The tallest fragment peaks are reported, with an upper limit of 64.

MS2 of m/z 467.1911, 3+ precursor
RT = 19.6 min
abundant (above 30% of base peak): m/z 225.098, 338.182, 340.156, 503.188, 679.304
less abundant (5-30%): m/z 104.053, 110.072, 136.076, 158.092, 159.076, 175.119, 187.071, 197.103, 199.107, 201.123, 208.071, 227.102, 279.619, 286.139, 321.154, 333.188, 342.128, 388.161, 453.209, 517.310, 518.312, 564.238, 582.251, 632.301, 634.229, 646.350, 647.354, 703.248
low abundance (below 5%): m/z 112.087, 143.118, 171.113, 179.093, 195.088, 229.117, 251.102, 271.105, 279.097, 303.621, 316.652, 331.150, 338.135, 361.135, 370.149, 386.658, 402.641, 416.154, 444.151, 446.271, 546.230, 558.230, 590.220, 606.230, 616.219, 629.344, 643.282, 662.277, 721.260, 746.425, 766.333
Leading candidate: SHYDMSPEDYR - secure
PTMs: none
Elemental formula: C59H82N16O22S
Backbone bonds with an ion: 9 of 10
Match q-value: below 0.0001
From protein: ROS/MUCR transcriptional regulator (CCNA_01418, A0A0H3C7B0)
Position in protein: 101-111
Order not fixed by the main ion series: S1-H2
Assignments: immonium M at 104.05; immonium H at 110.07; immonium R-NH3 at 112.09; immonium Y at 136.08; y1-NH3 at 158.09; y1 at 175.12; a2 at 197.10; internal PE-CO at 199.11; b2 at 225.10; internal PE at 227.10; internal YD-CO at 251.10; internal YD at 279.10; y2-NH3 at 321.15; y5-H2O²⁺ at 331.15; y2 at 338.18; y5²⁺ at 340.16; internal PED at 342.13; b6²⁺ at 361.14; b3-H2O at 370.15; b3 at 388.16; internal HYD at 416.15; y3 at 453.21; b4 at 503.19; y4-H2O at 564.24; y4 at 582.25; a5 at 606.23; b5-H2O at 616.22; b5 at 634.23; y5-NH3 at 662.28; y5 at 679.30; b6-H2O at 703.25; b6 at 721.26; y6 at 766.33
Probably co-isolated: DAVEAISAR (2+), giving b2 at 187.07; b3 at 286.14; y3 at 333.19; y4 at 446.27; y5 at 517.31; y6 at 646.35

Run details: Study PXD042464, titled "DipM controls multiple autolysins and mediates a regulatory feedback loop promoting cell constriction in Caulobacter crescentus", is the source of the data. Biological source: Caulobacter vibrioides. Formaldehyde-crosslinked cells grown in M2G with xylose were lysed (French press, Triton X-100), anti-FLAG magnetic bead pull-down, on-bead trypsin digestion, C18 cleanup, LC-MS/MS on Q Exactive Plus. The sample: strain: NA1000 derivative; material: cells; extract: anti-FLAG co-immunoprecipitation after formaldehyde crosslinking. Digested with trypsin. Instrument: Q Exactive Plus (fragmentation by HCD).